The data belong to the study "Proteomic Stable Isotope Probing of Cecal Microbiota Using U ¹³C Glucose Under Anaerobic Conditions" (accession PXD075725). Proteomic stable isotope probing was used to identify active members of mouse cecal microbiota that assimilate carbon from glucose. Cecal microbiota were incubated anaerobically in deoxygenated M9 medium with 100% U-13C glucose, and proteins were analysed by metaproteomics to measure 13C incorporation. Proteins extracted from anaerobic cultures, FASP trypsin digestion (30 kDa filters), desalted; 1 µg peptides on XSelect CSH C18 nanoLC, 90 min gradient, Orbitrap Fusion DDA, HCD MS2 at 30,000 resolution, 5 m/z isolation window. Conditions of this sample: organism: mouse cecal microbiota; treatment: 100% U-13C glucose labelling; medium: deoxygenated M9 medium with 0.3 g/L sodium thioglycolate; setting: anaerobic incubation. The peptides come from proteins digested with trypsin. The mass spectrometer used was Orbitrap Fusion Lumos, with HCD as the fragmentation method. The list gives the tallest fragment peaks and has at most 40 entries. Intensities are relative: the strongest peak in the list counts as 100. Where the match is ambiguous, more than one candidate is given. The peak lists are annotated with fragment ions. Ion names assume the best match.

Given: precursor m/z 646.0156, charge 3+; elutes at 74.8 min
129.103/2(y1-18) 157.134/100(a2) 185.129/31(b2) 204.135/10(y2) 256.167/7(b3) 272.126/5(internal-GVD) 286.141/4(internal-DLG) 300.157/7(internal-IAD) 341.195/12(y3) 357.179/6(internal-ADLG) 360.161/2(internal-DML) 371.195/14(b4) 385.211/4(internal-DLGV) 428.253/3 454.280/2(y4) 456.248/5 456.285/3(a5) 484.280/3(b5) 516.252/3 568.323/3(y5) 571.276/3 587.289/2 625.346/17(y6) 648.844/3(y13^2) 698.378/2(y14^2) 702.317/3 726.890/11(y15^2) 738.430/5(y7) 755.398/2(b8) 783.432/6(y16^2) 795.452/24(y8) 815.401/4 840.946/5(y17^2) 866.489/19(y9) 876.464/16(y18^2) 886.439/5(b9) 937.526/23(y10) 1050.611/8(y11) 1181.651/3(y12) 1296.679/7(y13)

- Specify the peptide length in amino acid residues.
  Its length is 20 residues.

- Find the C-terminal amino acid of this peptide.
  Lysine, K.

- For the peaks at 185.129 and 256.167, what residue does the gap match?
  Observed difference: 71.038. Matching residue: alanine (A). Residue mass: 71.037.

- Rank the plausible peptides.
  AIADLGVDMLAAGIGNIHGK
P(correct): 99%

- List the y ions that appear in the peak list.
  y2, y3, y4, y5, y6, y7, y8, y9, y10, y11, y12, y13, y14, y15, y16, y17 and y18.

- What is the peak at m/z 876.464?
  It is y18^2 at m/z 876.464: the last 18 residues (ADLGVDMLAAGIGNIHGK), charge 2+.

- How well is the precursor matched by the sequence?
  The error is +0.1 ppm relative to the theoretical m/z of 646.0155.

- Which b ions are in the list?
  b2, b3, b4, b5, b8 and b9.